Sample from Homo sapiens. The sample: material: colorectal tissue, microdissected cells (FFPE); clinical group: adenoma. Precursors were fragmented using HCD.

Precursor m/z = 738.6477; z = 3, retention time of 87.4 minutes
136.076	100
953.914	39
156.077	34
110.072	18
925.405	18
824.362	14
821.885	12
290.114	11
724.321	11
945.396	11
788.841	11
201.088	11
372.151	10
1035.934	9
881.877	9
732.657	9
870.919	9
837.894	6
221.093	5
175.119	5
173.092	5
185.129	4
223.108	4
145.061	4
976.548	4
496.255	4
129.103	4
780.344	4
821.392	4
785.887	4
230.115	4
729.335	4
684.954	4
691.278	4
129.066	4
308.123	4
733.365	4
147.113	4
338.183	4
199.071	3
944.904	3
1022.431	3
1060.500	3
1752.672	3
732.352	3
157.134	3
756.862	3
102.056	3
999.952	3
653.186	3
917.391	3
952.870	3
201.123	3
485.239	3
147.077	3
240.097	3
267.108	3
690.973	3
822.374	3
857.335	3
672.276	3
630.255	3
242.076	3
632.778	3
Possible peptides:
1. GSYGSDAEEEEYRQQLSEH [high]
PTMs: none | Calculated mass: 2212.9145 Da | Error: +3.1 ppm | Bond coverage: 11 of 18 | Species: Homo sapiens | Neutral mass: 2212.921 Da
Peak annotations: 102.056 = immonium E, 110.072 = immonium H, 136.076 = immonium Y, 145.061 = b2, 156.077 = y1, 173.092 = int AE-CO, 201.088 = int AE, 201.123 = int LS, 221.093 = int YG, 267.108 = y2-H2O, 290.114 = b3-H2O, 308.123 = b3, 372.151 = y3, 485.239 = y4, 724.321 = y11^2+, 780.344 = y12-NH3^2+, 788.841 = y12^2+, 824.362 = y13^2+, 881.877 = y14^2+, 925.405 = y15^2+, 944.904 = y16-H2O^2+, 945.396 = y16-NH3^2+, 953.914 = y16^2+, 1060.500 = y8